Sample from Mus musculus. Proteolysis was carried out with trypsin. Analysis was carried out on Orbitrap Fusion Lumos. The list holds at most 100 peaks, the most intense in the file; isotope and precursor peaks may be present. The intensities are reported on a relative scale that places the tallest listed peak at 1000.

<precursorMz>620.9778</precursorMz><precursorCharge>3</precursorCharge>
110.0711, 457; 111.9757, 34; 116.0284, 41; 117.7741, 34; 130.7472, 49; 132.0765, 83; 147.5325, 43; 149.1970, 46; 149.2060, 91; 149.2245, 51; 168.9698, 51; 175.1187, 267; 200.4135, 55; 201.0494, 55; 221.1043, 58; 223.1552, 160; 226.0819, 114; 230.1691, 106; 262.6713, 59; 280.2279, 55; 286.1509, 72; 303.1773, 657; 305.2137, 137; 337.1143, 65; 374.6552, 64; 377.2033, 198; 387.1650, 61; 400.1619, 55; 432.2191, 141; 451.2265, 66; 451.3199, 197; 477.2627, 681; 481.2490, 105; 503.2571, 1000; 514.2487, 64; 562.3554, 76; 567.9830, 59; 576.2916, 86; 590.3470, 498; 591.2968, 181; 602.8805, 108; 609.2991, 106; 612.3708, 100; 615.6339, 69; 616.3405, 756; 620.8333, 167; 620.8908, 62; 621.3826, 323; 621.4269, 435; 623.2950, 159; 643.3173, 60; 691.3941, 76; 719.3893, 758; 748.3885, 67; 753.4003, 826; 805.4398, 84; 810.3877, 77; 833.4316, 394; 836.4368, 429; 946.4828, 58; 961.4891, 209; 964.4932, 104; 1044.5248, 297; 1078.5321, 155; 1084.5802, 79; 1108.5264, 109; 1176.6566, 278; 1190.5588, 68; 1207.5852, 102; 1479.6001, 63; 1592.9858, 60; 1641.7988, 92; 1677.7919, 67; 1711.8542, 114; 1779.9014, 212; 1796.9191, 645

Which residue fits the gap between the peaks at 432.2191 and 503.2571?
gap=71.0380; residue=alanine (A); residue mass=71.0371

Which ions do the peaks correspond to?
y1 at 175.1187; y2 at 303.1773; y3 at 432.2191; y4 at 503.2571; y5 at 616.3405; y6 at 753.4003; y6++ at 377.2033; b2 at 477.2627; b3 at 590.3470; b4 at 719.3893; b5 at 833.4316; b6 at 961.4891; b7 at 1108.5264; b8++ at 623.2950; y2-NH3 at 286.1509; y7-CH4SO at 836.4368; y8-CH4SO at 964.4932; y9-CH4SO at 1078.5321; y10-CH4SO at 1207.5852; b7-CH4SO at 1044.5248; a3 at 562.3554; a4 at 691.3941; a5 at 805.4398; internal HIAE at 451.2265; H immonium at 110.0711; intact tag at 305.2137

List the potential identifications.
[TMTpro]-GDLENQM[Oxidation]HIAEQR - 99%